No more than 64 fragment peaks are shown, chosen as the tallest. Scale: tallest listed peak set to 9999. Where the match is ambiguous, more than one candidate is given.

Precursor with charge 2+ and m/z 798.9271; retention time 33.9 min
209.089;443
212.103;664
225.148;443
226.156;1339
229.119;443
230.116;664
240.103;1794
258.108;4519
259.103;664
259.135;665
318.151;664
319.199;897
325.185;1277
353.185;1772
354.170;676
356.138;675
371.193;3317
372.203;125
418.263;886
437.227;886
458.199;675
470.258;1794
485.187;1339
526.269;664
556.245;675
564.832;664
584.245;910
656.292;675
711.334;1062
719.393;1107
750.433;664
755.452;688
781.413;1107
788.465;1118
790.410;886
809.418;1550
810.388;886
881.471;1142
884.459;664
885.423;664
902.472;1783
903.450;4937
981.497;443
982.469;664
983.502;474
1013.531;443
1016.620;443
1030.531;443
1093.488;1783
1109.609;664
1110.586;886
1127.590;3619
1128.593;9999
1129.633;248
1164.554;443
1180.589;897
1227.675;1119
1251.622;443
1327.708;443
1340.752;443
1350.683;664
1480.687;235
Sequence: EQIVPKPEEEVATK
Probability: 90%
PTMs: none
Formula: C70H117N17O25
Calculated monoisotopic mass: 1595.8407 Da
Share of listed intensity explained: 31%
Bonds covered: 6 of 13
Neutral mass: 1595.840 Da
Order not shown by the fragments: E1-Q2, K6-E10, A12-K14
Ion assignments:
* 319.199 = y3
* 418.263 = y4
* 1030.531 = y9
* 1127.590 = y10
* 258.108 = b2
* 371.193 = b3
* 470.258 = b4
* 885.423 = y8-NH3
* 1013.531 = y9-NH3
* 1110.586 = y10-NH3
* 353.185 = b3-H2O
* 354.170 = b3-NH3
* 230.116 = a2
* 790.410 = prec-NH3^2
* 485.187 = internal PEEE

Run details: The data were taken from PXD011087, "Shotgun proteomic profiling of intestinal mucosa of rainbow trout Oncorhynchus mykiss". Species: Oncorhynchus mykiss. Proteolytic enzyme: trypsin. Mass spectrometer: TripleTOF 5600.